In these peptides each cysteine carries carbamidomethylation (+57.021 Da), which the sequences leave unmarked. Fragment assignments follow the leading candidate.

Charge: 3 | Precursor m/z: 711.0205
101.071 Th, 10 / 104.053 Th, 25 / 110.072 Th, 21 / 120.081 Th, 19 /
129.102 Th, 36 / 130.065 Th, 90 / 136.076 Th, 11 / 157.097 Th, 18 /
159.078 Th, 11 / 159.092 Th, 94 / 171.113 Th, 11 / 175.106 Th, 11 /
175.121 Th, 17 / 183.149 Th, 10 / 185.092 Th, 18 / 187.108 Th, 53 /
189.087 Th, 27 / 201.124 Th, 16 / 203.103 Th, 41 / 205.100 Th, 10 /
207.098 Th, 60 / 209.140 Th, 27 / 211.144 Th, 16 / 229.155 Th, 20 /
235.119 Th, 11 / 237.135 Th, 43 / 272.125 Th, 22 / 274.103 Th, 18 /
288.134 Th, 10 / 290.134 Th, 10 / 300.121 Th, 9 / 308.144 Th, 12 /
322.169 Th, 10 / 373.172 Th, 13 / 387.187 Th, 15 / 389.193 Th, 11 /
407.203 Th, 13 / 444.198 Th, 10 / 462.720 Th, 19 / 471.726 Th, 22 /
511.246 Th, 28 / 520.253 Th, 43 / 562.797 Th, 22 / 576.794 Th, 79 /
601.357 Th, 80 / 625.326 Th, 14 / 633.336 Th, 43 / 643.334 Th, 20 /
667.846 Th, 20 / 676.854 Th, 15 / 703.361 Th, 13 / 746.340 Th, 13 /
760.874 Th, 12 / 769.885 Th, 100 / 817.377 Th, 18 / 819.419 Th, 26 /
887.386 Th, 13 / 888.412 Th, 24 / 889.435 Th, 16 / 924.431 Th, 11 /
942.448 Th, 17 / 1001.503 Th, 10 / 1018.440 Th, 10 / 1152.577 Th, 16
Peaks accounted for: 769.885 b15^2+, 159.092 Imm-W, 576.794 b11^2+, 207.098 y2, 633.336 b12^2+, 520.253 b10^2+, 237.135 b2, 203.103 internal-TT, 511.246 b10-H2O^2+, 209.140 a2, 189.087 y2-H2O, 819.419 b16^2+, 471.726 b9^2+, 110.072 Imm-H, 643.334 b6, 667.846 b13-H2O^2+, 462.720 b9-H2O^2+, 185.092 internal-SP, 274.103 internal-SAD, 157.097 internal-SP-CO, 942.448 b9, 1152.577 b11, 211.144 internal-PI, 201.124 internal-IS, 676.854 b13^2+, 387.187 internal-ISAD, 625.326 b6-H2O, 407.203 internal-PHAT, 373.172 internal-SADV, 703.361 b14-H2O^2+, 308.144 y3, 760.874 b15-H2O^2+, 159.078 internal-SA, 175.106 internal-TT-CO, 924.431 b9-H2O, 235.119 internal-PH, 290.134 y3-H2O, 288.134 internal-WT, 322.169 b6^2+, 183.149 internal-PI-CO, 300.121 internal-PDS
Ranked matches:
- HVPHATPDSPIISADVWTTS (very high)
Mods: none
Molecular formula: C95H143N25O31
Calculated mass: 2130.0382 Da
Error: +0.7 ppm
Bonds covered: 11 of 19
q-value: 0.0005
Neutral mass: 2130.040 Da
Residues the ladder does not order: H1-V2, P3-T6, P7-S9, A14-D15, T19-S20

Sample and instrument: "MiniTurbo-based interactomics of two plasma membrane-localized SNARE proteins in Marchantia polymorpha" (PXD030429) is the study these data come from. The sample originates from Marchantia polymorpha. The protein sample was treated with trypsin for digestion. Recorded with HCD fragmentation (instrument: Q Exactive).